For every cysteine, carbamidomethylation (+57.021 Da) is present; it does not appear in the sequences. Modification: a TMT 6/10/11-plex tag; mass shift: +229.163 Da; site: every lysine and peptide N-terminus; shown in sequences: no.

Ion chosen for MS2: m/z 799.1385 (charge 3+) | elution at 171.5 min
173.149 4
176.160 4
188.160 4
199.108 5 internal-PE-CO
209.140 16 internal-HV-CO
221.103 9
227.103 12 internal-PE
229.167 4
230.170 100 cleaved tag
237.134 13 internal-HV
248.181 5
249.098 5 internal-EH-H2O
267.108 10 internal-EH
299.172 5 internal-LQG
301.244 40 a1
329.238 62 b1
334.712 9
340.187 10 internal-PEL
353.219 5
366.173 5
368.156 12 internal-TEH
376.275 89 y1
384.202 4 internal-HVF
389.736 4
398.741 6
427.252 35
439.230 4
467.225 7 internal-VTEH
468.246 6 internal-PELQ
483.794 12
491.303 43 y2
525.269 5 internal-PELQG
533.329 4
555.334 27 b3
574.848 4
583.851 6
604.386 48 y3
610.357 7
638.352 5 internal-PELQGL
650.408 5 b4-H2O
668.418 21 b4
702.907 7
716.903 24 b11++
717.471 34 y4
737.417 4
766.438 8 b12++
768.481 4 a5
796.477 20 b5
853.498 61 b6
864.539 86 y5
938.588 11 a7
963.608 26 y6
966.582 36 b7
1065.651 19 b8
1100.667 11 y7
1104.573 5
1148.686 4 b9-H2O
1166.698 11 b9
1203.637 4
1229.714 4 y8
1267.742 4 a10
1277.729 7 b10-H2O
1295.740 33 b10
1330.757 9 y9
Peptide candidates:
1. VPELQGLVTEHVFLLDK (99%)
Mods: only the fixed ones
Error: +0.4 ppm
Backbone bonds with an ion: 15 of 16
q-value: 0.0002
Taxon: Homo sapiens

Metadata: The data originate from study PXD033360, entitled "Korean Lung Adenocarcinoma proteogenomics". Sample: Homo sapiens. Experimental condition: material: lung tissue; clinical group: never-smoker lung adenocarcinoma without EGFR or ALK alteration; extract: tryptic peptides, high-pH reversed-phase fraction, global proteome; fraction: 9. enzyme=trypsin. MS/MS on Q Exactive, fragmentation by HCD.